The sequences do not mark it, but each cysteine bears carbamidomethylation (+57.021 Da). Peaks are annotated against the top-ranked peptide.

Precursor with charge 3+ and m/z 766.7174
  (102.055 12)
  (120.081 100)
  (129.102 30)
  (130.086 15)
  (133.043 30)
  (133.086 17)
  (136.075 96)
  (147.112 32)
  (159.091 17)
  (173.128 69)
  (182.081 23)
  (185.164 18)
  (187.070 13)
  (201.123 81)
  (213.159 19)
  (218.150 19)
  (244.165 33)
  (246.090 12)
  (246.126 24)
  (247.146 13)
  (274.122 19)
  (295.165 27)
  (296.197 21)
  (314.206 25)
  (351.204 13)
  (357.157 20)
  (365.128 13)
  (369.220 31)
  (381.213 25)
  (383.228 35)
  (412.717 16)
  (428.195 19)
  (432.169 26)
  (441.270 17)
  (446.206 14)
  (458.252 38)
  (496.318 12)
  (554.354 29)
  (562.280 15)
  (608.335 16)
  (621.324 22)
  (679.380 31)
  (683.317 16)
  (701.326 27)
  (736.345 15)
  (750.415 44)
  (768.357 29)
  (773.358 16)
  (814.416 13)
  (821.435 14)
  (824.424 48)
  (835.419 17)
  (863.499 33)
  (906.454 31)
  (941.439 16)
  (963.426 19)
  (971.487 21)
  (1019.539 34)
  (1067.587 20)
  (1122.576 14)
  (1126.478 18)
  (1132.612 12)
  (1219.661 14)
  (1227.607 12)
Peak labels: 102.055 Imm-E; 120.081 Imm-F; 129.102 y1-H2O; 130.086 y1-NH3; 133.043 a1; 136.075 Imm-Y; 147.112 y1; 187.070 int. GE; 201.123 y2-NH3; 218.150 y2; 246.126 a2; 274.122 b2; 357.157 b3-H2O; 365.128 int. CGF; 381.213 y3; 383.228 int. LTAP; 428.195 b4-H2O; 446.206 b4; 608.335 y5; 679.380 y6; 683.317 b7-H2O; 701.326 b7; 750.415 y7; 814.416 b8; 863.499 y8; 1067.587 y10; 1227.607 y11
Call: CLTAPSAIAGECGFLAANLYAK [99%]
Elemental formula: C101H160N26O31S2
Theoretical neutral mass: 2297.1184 Da
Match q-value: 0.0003
From protein: Coatomer subunit beta-2 (At4g31490, Q9SV20)
Protein positions: 877-898
Taxon: Arabidopsis thaliana
Observed mass: 2297.130 Da
Stretches of unproven order: C1-L2, T3-A4, P5-A7, A9-E11, G13-F14, N18-L19

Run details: The sample was prepared from Arabidopsis thaliana. The proteins were cleaved with trypsin. MS instrument: LTQ | fragmentation: HCD.